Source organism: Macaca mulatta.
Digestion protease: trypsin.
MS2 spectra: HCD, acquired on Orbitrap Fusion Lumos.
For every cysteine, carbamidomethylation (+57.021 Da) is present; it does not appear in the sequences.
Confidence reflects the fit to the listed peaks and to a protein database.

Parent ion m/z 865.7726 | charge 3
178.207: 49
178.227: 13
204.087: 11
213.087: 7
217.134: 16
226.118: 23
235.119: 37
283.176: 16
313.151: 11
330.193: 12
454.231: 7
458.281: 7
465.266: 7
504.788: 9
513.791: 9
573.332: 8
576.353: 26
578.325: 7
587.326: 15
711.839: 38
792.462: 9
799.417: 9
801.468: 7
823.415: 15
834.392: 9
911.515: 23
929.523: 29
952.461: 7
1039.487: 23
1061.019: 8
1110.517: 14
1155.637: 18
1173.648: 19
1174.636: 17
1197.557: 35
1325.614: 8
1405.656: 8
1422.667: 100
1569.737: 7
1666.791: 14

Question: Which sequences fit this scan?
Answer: HPLKPDIQPFPQSASESCPGKFK (firm)

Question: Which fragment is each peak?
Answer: 576.353 [y5], 823.415 [y7], 952.461 [y8], 1039.487 [y9], 1110.517 [y10], 1197.557 [y11], 1325.614 [y12], 1422.667 [y13], 711.839 [y13 2+], 1569.737 [y14], 1666.791 [y15], 235.119 [b2], 801.468 [b7], 929.523 [b8], 465.266 [b8 2+], 513.791 [b9 2+], 1173.648 [b10], 587.326 [b10 2+], 1405.656 [y13-NH3], 330.193 [b3-H2O], 911.515 [b8-H2O], 504.788 [b9-H2O 2+], 1155.637 [b10-H2O], 578.325 [b10-H2O 2+], 213.087 [int(PD)], 226.118 [int(QP)], 283.176 [int(PGK)], 313.151 [int(PQS)], 454.231 [int(PDIQ)]

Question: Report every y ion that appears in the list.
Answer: y5, y7, y8, y9, y10, y11, y12, y13, y14 and y15.

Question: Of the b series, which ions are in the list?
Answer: b2, b7, b8, b9 and b10.

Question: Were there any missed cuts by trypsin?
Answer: 1 left uncut: after K21.

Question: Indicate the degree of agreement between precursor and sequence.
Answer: Theoretical m/z 865.7723; mass error +0.3 ppm.